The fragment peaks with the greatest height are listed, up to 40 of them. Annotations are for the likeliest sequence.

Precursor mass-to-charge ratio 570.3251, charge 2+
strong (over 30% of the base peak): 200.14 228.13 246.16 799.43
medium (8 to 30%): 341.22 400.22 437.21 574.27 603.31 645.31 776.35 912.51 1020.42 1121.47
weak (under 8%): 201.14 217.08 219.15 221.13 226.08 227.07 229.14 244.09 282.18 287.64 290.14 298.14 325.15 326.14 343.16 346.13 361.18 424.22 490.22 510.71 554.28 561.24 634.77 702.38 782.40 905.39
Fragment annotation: a2 (200.14), b2 (228.13), y2 (246.16), b3 (341.22), y3 (361.18), y7^2+ (400.22), y4 (490.22), internal-PVIED (554.28), y5 (603.31), y6 (702.38), y7-17 (782.40), y7 (799.43), y8 (912.51)
Leading candidate: NIIPVIEDAR (strong)
Modifications: none
Molecular formula: C50H86N14O16
Monoisotopic mass: 1138.6346 Da
Share of listed intensity explained: 69%
Backbone bonds with an ion: 7 of 9
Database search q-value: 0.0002
Cleavage: one end was not made by the enzyme

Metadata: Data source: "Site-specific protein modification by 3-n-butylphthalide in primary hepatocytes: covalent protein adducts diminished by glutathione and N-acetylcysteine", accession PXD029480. The sample comes from Rattus norvegicus. The study compares the hepatotoxicity of 3-n-butylphthalide and its major metabolites in primary human and rat hepatocytes, and maps covalent protein adducts formed by the reactive metabolite 3-OH-NBP. It also tests whether glutathione or N-acetylcysteine reduces these adducts. The single deposited run appears to be a control sample from rat hepatocytes. Enzymatic digestion was performed using trypsin. The experiment used Q Exactive HF-X as its mass spectrometer.